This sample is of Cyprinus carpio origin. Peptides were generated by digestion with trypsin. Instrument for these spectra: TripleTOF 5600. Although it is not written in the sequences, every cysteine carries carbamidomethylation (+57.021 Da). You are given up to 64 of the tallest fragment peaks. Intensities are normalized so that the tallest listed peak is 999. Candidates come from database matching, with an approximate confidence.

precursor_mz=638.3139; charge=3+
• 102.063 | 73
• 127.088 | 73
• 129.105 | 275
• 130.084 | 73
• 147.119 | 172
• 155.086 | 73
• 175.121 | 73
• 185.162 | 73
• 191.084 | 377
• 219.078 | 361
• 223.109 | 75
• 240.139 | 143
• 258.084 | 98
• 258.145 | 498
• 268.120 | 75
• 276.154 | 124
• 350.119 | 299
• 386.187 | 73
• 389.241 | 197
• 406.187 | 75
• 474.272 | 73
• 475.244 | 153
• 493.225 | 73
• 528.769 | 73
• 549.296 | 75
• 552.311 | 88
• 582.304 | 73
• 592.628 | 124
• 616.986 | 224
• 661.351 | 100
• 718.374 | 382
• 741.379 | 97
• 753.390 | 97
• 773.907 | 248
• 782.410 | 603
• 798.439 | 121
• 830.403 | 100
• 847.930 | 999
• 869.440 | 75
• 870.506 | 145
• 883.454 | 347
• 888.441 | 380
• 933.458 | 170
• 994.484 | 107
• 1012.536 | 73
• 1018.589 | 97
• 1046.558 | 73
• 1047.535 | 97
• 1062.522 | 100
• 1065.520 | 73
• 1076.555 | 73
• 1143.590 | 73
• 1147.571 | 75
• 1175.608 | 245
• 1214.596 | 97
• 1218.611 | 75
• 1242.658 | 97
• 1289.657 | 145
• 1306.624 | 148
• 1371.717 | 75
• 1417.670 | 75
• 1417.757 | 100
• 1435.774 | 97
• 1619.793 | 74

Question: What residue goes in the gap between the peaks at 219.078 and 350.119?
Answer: A difference of 131.041 is observed; it matches methionine (M), residue mass 131.040.

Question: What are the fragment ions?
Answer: y2 +EK = 276.15; y3 +L = 389.24; y4 +Y = 552.31; y11++ = 661.35; y12 +N = 1435.77; y12++ = 718.37; y13++ +Q = 782.41; y14++ +M = 847.93; y15++ +A = 883.45; b2 +M(ox)A = 219.08; b3 +M = 350.12; y1-NH3 = 130.08; y2-H2O = 258.15; y9-H2O = 1076.56; y12-H2O = 1417.76; y13-NH3++ = 773.91; b14-H2O = 1619.79; a2 = 191.08; int. SYLE = 493.23

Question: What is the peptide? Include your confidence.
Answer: M(ox)AMQNLNDRLASYLEK
Est. probability: 0.99

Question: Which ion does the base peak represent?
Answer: m/z: 847.930 | Ion: y14++ | Description: the last 14 residues (MQNLNDRLASYLEK), charge 2+